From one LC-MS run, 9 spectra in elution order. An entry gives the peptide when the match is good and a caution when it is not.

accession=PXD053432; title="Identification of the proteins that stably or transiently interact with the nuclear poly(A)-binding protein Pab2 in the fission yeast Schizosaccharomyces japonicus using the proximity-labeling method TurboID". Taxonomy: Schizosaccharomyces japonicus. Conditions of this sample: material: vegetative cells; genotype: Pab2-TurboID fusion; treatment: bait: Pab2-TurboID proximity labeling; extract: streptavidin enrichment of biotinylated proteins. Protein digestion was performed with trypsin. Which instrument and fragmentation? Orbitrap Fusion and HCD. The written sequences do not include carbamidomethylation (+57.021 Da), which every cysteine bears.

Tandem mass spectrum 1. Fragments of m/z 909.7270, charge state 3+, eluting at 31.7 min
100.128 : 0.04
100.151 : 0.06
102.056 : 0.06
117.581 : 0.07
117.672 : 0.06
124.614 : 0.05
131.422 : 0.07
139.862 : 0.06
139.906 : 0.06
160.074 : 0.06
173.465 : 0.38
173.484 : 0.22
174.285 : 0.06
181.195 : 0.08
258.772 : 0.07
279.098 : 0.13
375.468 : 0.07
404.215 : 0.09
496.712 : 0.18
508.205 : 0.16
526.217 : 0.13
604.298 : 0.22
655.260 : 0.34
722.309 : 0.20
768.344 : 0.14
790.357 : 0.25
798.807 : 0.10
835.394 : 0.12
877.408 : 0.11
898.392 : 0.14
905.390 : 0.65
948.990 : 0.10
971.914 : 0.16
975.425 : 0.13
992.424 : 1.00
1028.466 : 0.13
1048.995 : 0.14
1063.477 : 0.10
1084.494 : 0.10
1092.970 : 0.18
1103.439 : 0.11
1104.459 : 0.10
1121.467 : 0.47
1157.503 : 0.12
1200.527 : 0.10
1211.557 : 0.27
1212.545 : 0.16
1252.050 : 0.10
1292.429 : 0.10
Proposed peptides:
  EPTSEEIEKGEYDVESN(+0.98)GEAEQEK - 0.90
Calculated monoisotopic mass: 2726.1566 Da | Intensity explained: 54% | Measured neutral mass: 2726.159 Da
Identified fragments:
mz,ion
992.424,y(9)
905.390,y(8)
1121.467,y(10)
655.260,b(6)-H2O
1211.557,b(11)-H2O
790.357,y(7)
604.298,y(5)
496.712,y(9)^2
1212.545,b(11)-NH3
768.344,b(7)-H2O
898.392,y(16)-NH3^2
526.217,b(5)-H2O
279.098,internal-YD
1200.527,y(21)^2
404.215,y(3)
102.056,a(1)

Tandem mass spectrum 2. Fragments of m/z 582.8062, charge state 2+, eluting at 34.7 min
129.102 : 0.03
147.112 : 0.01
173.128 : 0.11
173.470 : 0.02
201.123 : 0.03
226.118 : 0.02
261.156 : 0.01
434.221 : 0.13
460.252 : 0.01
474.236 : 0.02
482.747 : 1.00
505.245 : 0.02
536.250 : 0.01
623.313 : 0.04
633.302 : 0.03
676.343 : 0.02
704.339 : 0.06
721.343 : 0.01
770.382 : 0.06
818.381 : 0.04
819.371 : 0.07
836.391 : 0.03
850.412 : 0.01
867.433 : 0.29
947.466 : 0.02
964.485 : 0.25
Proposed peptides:
  SLPPFYQANK - 0.99
Calculated monoisotopic mass: 1163.5975 Da | Intensity explained: 91% | Measured neutral mass: 1163.598 Da
Identified fragments:
mz,ion
482.747,y(8)^2
867.433,y(7)
964.485,y(8)
434.221,y(7)^2
173.128,a(2)
770.382,y(6)
704.339,internal-PPFYQA
623.313,y(5)
633.302,internal-PPFYQ
129.102,y(1)-H2O
201.123,b(2)
474.236,y(8)-NH3^2
505.245,internal-PPFY
947.466,y(8)-NH3
850.412,y(7)-NH3
460.252,y(4)
147.112,y(1)
261.156,y(2)
536.250,internal-PFYQ

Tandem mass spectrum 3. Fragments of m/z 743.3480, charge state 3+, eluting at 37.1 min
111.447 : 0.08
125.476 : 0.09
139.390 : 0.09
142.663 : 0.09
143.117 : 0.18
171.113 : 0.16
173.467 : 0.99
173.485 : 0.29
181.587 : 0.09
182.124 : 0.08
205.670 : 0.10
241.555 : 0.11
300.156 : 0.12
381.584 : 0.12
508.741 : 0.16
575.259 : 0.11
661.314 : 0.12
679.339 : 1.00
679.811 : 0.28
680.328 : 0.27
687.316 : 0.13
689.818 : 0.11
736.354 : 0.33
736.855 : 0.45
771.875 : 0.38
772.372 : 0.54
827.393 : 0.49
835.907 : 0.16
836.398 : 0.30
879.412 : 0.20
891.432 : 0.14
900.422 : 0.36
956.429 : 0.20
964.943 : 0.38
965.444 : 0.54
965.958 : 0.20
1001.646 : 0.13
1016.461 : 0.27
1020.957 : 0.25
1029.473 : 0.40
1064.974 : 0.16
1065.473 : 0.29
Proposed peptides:
  VAEEEQALDNLHSATDAASEK - 0.75
Measured neutral mass: 2227.022 Da
Identified fragments:
mz,ion
772.372,y(15)^2+i
965.444,y(18)^2+i
827.393,y(16)-NH3^2
736.855,y(14)^2+i
1029.473,y(19)^2
771.875,y(15)^2
964.943,y(18)^2
900.422,y(17)^2
736.354,y(14)^2
1065.473,y(20)^2+i
679.811,y(13)^2
1016.461,y(10)
1020.957,y(19)-NH3^2
956.429,y(18)-NH3^2
879.412,y(9)
143.117,a(2)
1064.974,y(20)^2
508.741,y(10)^2
171.113,b(2)
835.907,y(16)^2
891.432,y(17)-H2O^2
300.156,b(3)

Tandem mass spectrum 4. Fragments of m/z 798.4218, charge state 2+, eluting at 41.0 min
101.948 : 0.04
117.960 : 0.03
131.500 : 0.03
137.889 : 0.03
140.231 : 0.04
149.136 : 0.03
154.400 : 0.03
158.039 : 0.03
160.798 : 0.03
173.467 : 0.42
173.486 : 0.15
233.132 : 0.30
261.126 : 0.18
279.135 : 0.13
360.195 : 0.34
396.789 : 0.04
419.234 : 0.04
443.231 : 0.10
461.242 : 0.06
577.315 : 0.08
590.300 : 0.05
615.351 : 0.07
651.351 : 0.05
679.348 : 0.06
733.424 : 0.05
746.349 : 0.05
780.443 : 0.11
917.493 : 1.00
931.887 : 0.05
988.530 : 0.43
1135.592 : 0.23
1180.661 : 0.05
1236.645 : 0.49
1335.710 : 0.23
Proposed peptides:
  M(+15.99)IVTFAPSGVTTEVK - 0.90
Calculated monoisotopic mass: 1594.8276 Da | Intensity explained: 73% | Measured neutral mass: 1594.829 Da
Identified fragments:
mz,ion
917.493,y(9)
1236.645,y(12)
988.530,y(10)
360.195,b(3)
233.132,a(2)
1135.592,y(11)
1335.710,y(13)
261.126,b(2)
443.231,b(4)-H2O
577.315,y(5)
615.351,b(6)-CH4SO
461.242,b(4)
679.348,b(6)
590.300,b(5)-H2O
651.351,a(6)

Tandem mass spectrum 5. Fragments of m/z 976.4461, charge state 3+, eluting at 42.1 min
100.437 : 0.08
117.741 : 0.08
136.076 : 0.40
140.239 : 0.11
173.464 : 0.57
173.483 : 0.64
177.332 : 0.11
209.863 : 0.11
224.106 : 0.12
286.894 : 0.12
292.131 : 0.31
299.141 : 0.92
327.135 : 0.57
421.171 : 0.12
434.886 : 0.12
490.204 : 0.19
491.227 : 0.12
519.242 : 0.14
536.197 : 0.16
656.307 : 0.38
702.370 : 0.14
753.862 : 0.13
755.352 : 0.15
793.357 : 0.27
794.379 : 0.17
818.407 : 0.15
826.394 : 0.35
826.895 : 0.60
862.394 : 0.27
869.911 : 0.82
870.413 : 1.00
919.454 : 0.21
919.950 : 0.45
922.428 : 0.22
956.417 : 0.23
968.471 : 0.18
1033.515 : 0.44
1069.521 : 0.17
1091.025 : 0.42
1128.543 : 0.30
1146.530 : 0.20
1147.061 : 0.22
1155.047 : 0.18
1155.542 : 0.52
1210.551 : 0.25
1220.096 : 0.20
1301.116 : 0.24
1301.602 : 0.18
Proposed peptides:
  YYYQEDLNVSPDQELLYHHAEGDK via the M+1 peak - 0.80
  YYYQEDLN(+0.98)VSPDQELLYHHAEGDK - 0.10
The extra dalton could be deamidation or an isotope peak.
Measured neutral mass: 2926.316 Da (M+1 peak)
Identified fragments under the best match:
mz,ion
870.413,y(15)^2+i
299.141,a(2)
869.911,y(15)^2
826.895,y(14)^2+i
327.135,b(2)
1155.542,y(20)^2+i
919.950,y(16)^2+i
136.076,immonium Y
656.307,y(6)
826.394,y(14)^2
793.357,y(7)
1210.551,y(21)-NH3^2
956.417,y(8)
919.454,y(16)^2
1146.530,y(20)-NH3^2
490.204,b(3)
1155.047,y(20)^2
1069.521,y(9)
519.242,y(5)

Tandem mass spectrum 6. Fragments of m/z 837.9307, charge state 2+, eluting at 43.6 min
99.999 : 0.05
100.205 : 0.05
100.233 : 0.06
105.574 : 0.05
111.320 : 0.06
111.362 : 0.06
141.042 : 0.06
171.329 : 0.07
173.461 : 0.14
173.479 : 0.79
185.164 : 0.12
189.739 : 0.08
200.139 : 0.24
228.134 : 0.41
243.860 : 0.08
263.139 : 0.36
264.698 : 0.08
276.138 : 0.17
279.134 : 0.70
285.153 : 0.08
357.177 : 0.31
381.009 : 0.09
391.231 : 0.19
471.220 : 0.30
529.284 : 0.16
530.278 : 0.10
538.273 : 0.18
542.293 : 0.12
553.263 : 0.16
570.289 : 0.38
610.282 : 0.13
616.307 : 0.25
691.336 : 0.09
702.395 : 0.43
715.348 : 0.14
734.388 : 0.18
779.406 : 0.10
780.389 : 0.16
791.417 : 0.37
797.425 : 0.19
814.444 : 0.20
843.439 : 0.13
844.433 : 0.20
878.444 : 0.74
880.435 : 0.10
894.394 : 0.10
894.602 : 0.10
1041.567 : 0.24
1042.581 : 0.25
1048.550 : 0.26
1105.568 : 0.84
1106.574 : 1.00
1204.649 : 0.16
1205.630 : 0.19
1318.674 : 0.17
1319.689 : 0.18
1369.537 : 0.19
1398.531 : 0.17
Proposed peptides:
  NLENVGGISGPVM(+15.99)KPF - 0.99
Calculated monoisotopic mass: 1673.8447 Da | Intensity explained: 59% | Measured neutral mass: 1673.847 Da
Identified fragments:
mz,ion
1106.574,y(11)+i
1105.568,y(11)
878.444,y(8)
228.134,b(2)
570.289,b(5)
791.417,y(7)
263.139,y(2)
357.177,b(3)
471.220,b(4)
1048.550,y(10)
1041.567,y(11)-CH4SO
200.139,a(2)
814.444,y(8)-CH4SO
391.231,y(3)
797.425,b(8)
538.273,y(4)
734.388,y(6)
1318.674,y(13)
276.138,internal-M(+15.99)K
553.263,b(5)-NH3
1204.649,y(12)
780.389,b(8)-NH3
715.348,y(14)-H2O^2
610.282,b(6)-NH3
542.293,a(5)
779.406,b(8)-H2O

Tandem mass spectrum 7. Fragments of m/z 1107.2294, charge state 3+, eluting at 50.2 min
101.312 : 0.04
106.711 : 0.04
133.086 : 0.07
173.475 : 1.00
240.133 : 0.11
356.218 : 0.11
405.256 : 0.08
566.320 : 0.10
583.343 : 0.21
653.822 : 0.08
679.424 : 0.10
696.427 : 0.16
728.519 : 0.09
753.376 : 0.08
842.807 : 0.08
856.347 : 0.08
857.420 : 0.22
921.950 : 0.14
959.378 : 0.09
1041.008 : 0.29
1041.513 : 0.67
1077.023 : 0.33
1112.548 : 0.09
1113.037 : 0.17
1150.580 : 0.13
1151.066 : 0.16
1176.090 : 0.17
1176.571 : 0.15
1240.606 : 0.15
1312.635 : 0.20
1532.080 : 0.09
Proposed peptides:
  ELLLNIGSGAGAAAPAAGAPAAAAGEAAAEEAKEEAK via the M+1 peak - 0.55
Measured neutral mass: 3318.666 Da (M+1 peak)
Identified fragments:
mz,ion
1041.513,y(23)^2+i
1041.008,y(23)^2
857.420,y(18)^2
583.343,b(5)
696.427,b(6)
356.218,b(3)
240.133,internal-AAP
566.320,b(5)-NH3

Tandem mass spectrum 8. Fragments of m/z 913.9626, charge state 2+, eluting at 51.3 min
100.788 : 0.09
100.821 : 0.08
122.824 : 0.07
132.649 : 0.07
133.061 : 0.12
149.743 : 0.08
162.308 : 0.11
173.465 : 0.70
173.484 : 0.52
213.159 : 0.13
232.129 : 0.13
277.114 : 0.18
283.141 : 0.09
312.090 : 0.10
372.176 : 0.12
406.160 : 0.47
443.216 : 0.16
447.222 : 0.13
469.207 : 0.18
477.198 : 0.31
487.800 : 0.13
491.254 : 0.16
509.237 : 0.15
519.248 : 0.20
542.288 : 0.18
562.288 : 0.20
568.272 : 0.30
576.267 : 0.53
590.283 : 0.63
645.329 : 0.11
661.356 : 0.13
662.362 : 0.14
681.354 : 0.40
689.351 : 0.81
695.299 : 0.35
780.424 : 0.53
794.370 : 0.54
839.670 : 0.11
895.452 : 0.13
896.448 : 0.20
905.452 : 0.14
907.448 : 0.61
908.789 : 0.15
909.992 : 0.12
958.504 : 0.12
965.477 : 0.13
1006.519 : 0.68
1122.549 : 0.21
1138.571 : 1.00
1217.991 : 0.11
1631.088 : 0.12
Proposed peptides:
  FEEIAVPEPGQGEVLVN - 0.90
Calculated monoisotopic mass: 1825.9098 Da | Intensity explained: 40% | Measured neutral mass: 1825.911 Da
Identified fragments:
mz,ion
1138.571,y(11)
689.351,b(6)
590.283,b(5)
406.160,b(3)
568.272,internal-PGQGEV
519.248,b(4)
562.288,a(5)
277.114,b(2)
469.207,internal-PGQGE
491.254,a(4)
443.216,internal-EEIA
509.237,internal-PEPGQ
905.452,p-NH3^2
895.452,y(9)-NH3
661.356,a(6)
232.129,y(2)
372.176,internal-EEI
133.061,y(1)
283.141,internal-PGQ

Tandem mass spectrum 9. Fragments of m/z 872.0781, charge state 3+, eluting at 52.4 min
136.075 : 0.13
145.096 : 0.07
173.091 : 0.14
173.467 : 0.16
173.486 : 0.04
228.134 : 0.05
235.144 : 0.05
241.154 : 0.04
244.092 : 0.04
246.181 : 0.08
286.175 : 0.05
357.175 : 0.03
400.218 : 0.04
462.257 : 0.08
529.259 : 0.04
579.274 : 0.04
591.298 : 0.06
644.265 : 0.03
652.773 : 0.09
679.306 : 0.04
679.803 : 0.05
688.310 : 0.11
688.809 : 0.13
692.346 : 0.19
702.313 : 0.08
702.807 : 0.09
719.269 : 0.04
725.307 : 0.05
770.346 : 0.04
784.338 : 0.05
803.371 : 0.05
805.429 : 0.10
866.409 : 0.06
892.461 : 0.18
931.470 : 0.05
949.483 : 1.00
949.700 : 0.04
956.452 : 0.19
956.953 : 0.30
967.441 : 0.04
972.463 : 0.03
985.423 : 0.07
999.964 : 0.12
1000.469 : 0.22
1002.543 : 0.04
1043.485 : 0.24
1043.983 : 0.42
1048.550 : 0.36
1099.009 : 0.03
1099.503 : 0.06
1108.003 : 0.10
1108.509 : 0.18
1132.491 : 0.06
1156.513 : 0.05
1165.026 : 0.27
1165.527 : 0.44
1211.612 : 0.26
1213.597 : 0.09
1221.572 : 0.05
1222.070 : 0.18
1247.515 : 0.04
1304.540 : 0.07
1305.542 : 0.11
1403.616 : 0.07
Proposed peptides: unassigned
Measured neutral mass: 2613.212 Da